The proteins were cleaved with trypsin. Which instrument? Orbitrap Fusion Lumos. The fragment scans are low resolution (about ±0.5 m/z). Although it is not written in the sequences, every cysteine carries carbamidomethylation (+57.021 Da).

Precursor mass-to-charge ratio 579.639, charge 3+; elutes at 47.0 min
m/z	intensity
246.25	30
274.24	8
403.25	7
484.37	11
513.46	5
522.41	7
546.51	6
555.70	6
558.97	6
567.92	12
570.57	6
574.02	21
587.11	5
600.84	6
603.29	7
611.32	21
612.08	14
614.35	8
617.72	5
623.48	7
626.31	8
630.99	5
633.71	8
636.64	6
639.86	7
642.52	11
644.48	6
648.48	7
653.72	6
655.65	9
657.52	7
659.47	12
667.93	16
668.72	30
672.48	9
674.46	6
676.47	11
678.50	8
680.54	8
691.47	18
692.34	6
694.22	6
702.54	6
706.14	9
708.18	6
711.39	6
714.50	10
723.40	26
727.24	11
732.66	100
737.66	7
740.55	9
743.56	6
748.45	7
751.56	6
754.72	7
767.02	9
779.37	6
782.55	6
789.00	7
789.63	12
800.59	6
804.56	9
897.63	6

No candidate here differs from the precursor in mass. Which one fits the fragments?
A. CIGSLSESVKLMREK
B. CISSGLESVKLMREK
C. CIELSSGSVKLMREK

C. Number of matched b and y ions: 6 for A, 6 for B and 11 for C.

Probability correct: 99%
Fragment assignments: y5 = 676.47, y6 +K = 804.56, y10++ = 567.92, y11++ +S = 611.32, y12++ +L = 667.93, y13++ +E = 732.66, y14++ +I = 789.00, b2 +CI = 274.24, b3 +E = 403.25, b5 +LS = 603.29, a2 = 246.25, p-H2O+++ = 574.02